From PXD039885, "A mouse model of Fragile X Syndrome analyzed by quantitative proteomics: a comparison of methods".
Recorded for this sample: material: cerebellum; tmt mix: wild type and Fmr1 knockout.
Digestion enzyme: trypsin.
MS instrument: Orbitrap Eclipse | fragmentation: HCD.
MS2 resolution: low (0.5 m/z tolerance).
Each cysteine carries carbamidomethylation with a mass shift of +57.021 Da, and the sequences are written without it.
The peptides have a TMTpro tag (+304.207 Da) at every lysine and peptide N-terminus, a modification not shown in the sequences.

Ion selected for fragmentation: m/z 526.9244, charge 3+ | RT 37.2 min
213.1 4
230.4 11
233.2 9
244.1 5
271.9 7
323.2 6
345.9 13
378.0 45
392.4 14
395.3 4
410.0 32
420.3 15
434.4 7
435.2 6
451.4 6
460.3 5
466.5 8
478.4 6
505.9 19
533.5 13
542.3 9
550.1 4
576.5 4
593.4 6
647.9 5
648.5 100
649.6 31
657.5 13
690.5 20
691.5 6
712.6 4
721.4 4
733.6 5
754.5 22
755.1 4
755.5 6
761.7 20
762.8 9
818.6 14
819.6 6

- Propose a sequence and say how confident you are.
  DLDLPDM(ox)HM(ox)R, 0.90

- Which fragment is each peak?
  230.4: y(3)++
392.4: a(1)
410.0: y(6)++
420.3: b(1)
466.5: y(7)++
478.4: b(6)-H2O++
533.5: b(2)
648.5: b(3)
649.6: b(3) 13C
721.4: y(5)
761.7: b(4)
762.8: b(4) 13C
818.6: y(6)
819.6: y(6) 13C

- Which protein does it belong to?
  Polyhomeotic-like protein 2 (Phc2, Q9QWH1), residues 760 to 769.

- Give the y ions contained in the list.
  y3, y5, y6 and y7.

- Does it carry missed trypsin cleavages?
  No.